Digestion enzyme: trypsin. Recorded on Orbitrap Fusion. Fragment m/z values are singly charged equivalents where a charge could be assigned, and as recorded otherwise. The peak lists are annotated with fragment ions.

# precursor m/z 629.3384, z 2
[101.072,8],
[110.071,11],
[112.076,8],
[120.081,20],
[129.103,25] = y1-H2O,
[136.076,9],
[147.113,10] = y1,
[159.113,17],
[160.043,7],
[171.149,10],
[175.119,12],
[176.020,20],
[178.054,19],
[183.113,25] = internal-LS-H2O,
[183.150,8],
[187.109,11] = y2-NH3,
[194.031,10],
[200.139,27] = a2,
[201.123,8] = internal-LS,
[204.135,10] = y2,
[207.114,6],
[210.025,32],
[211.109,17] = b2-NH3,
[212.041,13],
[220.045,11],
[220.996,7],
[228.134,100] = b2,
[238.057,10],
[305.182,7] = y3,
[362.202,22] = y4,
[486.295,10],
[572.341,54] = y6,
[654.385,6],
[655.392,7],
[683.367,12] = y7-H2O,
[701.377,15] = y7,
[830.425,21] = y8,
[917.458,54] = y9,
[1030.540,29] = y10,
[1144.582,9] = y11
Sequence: INLSEEPLGTGK (99%)
PTMs: none | Elemental formula: C54H92N14O20 | Calculated mass: 1256.6612 Da | Intensity explained: 64% | Cleavages seen: 10 of 11 | Measured neutral mass: 1256.662 Da | Order not fixed by the main ion series: P7-L8